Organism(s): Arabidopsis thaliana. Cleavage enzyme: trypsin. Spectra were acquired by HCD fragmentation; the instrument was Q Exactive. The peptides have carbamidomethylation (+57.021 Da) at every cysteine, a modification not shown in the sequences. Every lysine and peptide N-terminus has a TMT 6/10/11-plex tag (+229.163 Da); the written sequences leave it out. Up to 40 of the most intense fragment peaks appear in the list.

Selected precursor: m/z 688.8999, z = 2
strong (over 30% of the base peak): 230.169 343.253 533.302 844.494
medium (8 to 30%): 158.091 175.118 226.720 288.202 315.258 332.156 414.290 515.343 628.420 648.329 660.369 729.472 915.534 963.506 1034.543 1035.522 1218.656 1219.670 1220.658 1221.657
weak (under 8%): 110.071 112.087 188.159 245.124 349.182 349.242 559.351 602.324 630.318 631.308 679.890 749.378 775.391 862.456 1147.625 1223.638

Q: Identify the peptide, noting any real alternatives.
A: LATLTN[Deamidated]AISSR - 99%

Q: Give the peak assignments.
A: 533.30 (y5), 230.17 (tag ion), 844.49 (b6), 343.25 (b1), 175.12 (y1), 315.26 (a1), 1034.54 (y10), 915.53 (b7), 648.33 (y6), 414.29 (b2), 158.09 (y1-NH3), 332.16 (y3-NH3), 628.42 (b4), 729.47 (b5), 963.51 (y9), 245.12 (y2-NH3), 679.89 (p-H2O++), 749.38 (y7), 349.18 (y3), 112.09 (imm. R-NH3), 630.32 (y6-H2O), 862.46 (y8), 631.31 (y6-NH3)

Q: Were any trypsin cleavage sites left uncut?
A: There are none.